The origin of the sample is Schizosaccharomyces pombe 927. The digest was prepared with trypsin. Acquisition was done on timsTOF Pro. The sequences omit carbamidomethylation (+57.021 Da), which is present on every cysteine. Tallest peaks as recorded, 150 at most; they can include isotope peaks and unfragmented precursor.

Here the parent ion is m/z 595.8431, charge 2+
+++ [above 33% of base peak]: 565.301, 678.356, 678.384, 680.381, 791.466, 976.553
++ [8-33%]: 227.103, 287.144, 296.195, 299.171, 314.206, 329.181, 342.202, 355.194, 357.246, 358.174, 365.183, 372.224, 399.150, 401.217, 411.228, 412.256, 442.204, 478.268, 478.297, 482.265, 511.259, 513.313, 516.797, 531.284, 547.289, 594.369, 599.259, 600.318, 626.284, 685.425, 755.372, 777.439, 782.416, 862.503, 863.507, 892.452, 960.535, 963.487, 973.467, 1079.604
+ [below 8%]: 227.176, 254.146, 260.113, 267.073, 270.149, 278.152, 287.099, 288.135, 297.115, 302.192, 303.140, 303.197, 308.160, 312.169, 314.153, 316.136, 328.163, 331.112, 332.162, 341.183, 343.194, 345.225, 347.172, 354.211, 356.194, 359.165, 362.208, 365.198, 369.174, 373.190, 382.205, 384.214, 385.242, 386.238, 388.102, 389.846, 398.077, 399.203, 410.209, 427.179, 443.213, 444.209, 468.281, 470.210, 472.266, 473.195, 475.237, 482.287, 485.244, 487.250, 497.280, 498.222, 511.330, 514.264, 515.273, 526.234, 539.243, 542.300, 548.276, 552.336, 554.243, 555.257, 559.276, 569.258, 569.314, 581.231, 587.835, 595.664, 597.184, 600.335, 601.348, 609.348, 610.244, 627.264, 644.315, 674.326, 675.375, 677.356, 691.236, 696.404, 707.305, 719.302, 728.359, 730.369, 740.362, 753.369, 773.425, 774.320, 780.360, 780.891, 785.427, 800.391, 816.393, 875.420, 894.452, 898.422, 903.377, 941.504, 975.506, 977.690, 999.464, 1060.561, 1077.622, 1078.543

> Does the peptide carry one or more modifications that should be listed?
Negative.

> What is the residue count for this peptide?
Length: 11 residues.

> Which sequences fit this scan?
LTNAILSLSMK
Est. probability: 0.99
Could also be: nothing close

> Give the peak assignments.
278.152,y2
296.195,int(ILS-H2O)
314.153,int(LSM-H2O)
314.206,int(ILS)
329.181,b3
332.162,int(LSM)
347.172,y3-H2O
365.183,y3
382.205,b4-H2O
385.242,int(AILS)
412.256,int(NAIL)
478.268,y4
547.289,y5-H2O
548.276,y5-NH3
565.301,y5
678.384,y6
791.466,y7
862.503,y8
976.553,y9
1060.561,y10-NH3
Looks chimeric with: INADVFADIGR [z=2] - b3 299.171, y3 345.225, y5 531.284, y6 678.356, y8 892.452, y9 963.487